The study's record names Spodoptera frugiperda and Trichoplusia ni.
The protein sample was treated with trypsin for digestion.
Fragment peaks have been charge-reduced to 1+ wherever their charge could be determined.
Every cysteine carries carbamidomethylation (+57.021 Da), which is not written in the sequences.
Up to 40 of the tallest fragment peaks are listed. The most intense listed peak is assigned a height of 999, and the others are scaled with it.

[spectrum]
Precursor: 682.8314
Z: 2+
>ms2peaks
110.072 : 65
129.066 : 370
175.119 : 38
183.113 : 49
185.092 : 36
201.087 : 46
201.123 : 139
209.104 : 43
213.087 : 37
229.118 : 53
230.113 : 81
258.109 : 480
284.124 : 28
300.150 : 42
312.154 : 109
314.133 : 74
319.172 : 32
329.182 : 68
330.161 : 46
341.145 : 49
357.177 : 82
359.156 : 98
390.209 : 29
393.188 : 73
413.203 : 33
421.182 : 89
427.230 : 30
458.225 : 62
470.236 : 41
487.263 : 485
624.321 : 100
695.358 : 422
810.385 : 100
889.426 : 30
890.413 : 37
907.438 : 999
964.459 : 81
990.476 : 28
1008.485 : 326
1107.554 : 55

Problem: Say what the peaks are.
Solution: 175.12 y1, 319.17 y3, 390.21 y4, 487.26 y5, 624.32 y6, 695.36 y7, 810.39 y8, 907.44 y9, 1008.49 y10, 1107.55 y11, 129.07 b2, 258.11 b3, 357.18 b4, 458.23 b5, 470.24 y5-NH3, 889.43 y9-H2O, 890.41 y9-NH3, 990.48 y10-H2O, 230.11 a3, 329.18 a4, 183.11 int VT-H2O, 185.09 int PD-CO, 201.09 int AE, 201.12 int VT, 209.10 int AH, 213.09 int PD, 229.12 int EV, 284.12 int PDA, 314.13 int TPD, 393.19 int HPAS, 413.20 int VTPD, 421.18 int PDAH, 110.07 immonium H

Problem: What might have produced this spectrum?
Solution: GAEVTPDAHPASGR
Estimated confidence: 0.99

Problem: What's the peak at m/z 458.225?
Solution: The signal at m/z 458.225 is annotated b5: the first 5 residues (GAEVT), charge 1+.

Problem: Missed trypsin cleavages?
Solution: The peptide contains none.

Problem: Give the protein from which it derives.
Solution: Unc-112-related protein isoform X2 (LOC118275325, A0A9R0DQN7, Spodoptera frugiperda), residues 378 to 391; it is shared, with other genes numbering 1.